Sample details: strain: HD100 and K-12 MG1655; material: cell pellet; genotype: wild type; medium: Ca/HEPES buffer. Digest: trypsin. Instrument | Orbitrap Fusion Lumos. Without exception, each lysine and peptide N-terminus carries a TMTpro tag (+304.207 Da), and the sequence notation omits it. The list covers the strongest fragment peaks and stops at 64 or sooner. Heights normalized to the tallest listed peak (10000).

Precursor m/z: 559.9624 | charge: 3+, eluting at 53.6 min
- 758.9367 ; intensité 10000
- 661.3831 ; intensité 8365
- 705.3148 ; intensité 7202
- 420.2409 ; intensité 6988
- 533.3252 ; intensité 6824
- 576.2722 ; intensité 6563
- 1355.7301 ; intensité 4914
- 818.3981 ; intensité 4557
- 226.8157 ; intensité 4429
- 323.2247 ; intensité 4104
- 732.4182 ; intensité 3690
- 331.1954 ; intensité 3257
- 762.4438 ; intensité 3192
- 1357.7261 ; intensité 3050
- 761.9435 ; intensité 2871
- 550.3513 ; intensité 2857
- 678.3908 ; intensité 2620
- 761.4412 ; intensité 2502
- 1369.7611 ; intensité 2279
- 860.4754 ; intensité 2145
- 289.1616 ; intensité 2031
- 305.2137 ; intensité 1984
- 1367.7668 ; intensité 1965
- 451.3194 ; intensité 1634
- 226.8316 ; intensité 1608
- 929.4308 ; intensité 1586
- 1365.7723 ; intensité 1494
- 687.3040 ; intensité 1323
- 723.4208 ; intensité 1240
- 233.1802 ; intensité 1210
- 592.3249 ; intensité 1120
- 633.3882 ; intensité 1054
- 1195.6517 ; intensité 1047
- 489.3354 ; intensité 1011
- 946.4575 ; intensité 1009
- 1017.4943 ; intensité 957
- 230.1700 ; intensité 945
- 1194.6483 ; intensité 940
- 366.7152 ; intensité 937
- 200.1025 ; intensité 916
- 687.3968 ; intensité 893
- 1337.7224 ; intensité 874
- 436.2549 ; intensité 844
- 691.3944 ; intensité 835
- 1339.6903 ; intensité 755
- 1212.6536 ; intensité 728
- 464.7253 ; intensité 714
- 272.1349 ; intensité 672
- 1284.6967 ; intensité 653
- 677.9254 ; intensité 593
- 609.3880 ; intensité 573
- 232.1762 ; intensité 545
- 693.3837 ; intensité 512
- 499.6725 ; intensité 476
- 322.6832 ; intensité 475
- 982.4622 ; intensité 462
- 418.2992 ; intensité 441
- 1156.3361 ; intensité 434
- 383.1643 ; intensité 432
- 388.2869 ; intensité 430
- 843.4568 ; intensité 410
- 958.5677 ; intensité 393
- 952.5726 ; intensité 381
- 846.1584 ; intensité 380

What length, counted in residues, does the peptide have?
It has 12 residues.

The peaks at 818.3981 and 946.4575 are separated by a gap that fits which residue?
The spacing comes out at 128.0594. That corresponds to glutamine (Q), residue mass 128.0586.

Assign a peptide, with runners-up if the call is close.
DLQAQLEGTENR
Reliability: firm, 99%

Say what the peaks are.
* 661.3831 = b(3)+
* 705.3148 = y(6)+
* 420.2409 = b(1)+
* 533.3252 = b(2)+
* 576.2722 = y(5)+
* 818.3981 = y(7)+
* 732.4182 = b(4)+
* 860.4754 = b(5)+
* 289.1616 = y(2)+
* 305.2137 = tag ion
* 929.4308 = y(8)-NH3+
* 687.3040 = y(6)-H2O+
* 633.3882 = a(3)+
* 946.4575 = y(8)+
* 1017.4943 = y(9)+
* 200.1025 = int(QA)
* 464.7253 = y(8)-H2O++
* 272.1349 = y(2)-NH3+
* 843.4568 = b(5)-NH3+